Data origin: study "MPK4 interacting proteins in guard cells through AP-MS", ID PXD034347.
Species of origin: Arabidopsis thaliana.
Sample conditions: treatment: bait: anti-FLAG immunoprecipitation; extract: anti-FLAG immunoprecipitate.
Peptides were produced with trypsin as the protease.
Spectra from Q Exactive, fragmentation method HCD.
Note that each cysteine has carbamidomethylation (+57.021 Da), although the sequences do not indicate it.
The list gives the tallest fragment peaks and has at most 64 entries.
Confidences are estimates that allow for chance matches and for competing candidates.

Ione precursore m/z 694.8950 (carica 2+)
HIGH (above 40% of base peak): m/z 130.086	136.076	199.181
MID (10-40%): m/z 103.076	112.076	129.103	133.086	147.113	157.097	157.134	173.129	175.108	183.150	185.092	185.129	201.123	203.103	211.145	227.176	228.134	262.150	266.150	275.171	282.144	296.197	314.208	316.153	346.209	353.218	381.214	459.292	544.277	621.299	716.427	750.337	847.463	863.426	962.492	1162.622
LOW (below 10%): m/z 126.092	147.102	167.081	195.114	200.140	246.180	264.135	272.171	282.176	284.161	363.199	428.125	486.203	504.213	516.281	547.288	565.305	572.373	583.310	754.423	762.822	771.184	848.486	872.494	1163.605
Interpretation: LLSLDMGSLIAGAK
Conf.: 70%
Lower-ranked matches: LLSLDM[Oxidation]GALIAGAK 30%
Neutral mass: 1387.775 Da
Fragment ions for the leading candidate: 130.086 is y1-NH3, 199.181 is a2, 227.176 is b2, 346.209 is y4, 716.427 is y8, 147.113 is y1, 1162.622 is y12, 962.492 is y10, 129.103 is y1-H2O, 847.463 is y9, 296.197 is b3-H2O, 275.171 is y3, 201.123 is y2-NH3, 314.208 is b3, 316.153 is int SLD, 459.292 is y5, 200.140 is y2-H2O, 572.373 is y6